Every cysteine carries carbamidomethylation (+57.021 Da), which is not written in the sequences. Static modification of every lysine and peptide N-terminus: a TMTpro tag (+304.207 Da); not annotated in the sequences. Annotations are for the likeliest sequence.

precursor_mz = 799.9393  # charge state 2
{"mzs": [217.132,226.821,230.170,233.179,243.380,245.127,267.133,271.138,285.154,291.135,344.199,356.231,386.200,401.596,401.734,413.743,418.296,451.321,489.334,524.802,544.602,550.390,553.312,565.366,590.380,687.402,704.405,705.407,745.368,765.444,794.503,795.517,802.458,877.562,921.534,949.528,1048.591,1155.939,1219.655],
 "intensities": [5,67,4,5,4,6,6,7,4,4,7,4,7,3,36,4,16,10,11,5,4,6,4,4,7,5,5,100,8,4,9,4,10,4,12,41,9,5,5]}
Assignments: 267.133 (y2 +TF) | 418.296 (b1 +I) | 489.334 (b2 +A) | 590.380 (b3 +T) | 705.407 (b4 +D) | 802.458 (b5 +P) | 949.528 (b6 +F) | 1048.591 (b7 +V) | 1219.655 (b9 +GN) | 687.402 (b4-H2O) | 921.534 (a6) | 217.132 (internal-PF-CO) | 245.127 (internal-PF) | 271.138 (internal-VGN) | 285.154 (internal-GNL) | 386.200 (internal-GNLT)
Proposed sequence: IATDPFVGNLTF
Posterior probability: 99%
Mods: only the fixed ones
Molecular formula: C69[13C]7H116N14[15N]2O21
Precursor mass error: -2.3 ppm
Intensity explained: 55%
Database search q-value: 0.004
Precursor neutral mass: 1597.864 Da
Residues the ladder does not order: G8-N9, T11-F12

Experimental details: The proteins had been digested by trypsin. The instrument was Orbitrap Fusion Lumos.